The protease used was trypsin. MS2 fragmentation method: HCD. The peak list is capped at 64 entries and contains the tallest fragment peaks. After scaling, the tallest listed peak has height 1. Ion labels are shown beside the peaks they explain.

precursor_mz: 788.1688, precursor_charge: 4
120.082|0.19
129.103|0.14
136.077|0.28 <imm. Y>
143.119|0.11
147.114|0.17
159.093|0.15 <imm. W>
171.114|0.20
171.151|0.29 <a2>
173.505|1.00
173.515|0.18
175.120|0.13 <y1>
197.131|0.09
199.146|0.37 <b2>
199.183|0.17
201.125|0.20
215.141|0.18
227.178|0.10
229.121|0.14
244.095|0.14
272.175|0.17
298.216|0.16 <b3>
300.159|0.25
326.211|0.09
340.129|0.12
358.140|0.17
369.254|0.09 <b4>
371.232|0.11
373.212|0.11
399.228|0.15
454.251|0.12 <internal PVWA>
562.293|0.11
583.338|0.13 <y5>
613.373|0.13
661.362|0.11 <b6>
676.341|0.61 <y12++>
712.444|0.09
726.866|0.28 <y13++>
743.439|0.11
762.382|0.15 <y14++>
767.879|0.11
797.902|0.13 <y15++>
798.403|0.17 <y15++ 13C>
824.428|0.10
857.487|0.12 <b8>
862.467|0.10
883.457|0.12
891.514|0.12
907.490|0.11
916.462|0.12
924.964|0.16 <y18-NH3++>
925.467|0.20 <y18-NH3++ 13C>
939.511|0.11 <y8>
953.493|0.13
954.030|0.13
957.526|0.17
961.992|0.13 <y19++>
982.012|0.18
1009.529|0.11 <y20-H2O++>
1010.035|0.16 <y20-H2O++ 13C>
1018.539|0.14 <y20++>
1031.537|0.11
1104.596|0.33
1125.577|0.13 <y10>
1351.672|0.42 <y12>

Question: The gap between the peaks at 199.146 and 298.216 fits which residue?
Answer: The step is 99.070; valine (V) has residue mass 99.068 and matches it.

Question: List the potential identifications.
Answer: VVVAYEPVWAIGTGLAATPEDAQDIHASIR, 0.99

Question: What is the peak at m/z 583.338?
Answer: The annotation at m/z 583.338 is y5, which stands for the last 5 residues (HASIR), charge 1+.